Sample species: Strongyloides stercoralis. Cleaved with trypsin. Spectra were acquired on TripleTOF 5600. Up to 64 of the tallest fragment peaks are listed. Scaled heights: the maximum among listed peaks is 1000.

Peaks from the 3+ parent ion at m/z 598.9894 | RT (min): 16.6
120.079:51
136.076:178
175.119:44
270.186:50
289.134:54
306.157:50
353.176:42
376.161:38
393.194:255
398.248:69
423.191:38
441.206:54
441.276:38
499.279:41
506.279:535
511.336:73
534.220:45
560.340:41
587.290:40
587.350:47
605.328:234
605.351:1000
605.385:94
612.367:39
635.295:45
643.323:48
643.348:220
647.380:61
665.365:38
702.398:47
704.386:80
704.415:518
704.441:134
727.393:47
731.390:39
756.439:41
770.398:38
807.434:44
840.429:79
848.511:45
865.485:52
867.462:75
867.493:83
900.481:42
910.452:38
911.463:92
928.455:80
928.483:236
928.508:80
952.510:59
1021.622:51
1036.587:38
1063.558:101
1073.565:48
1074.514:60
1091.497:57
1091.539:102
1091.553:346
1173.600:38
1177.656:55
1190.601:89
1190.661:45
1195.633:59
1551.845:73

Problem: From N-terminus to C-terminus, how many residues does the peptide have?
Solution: 16 amino acid residues.

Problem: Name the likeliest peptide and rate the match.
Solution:
- IGVQLTDSNYVVLSMR (prob. 99%)

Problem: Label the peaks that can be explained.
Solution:
175.119 → y1
306.157 → y2
393.194 → y3
506.279 → y4
605.351 → y5
704.415 → y6
867.462 → y7
270.186 → b3
612.367 → b6
727.393 → b7
928.483 → b9
1091.539 → b10
1190.601 → b11
289.134 → y2-NH3
376.161 → y3-NH3
910.452 → b9-H2O
911.463 → b9-NH3
1074.514 → b10-NH3
1173.600 → b11-NH3
900.481 → a9
136.076 → imm(Y)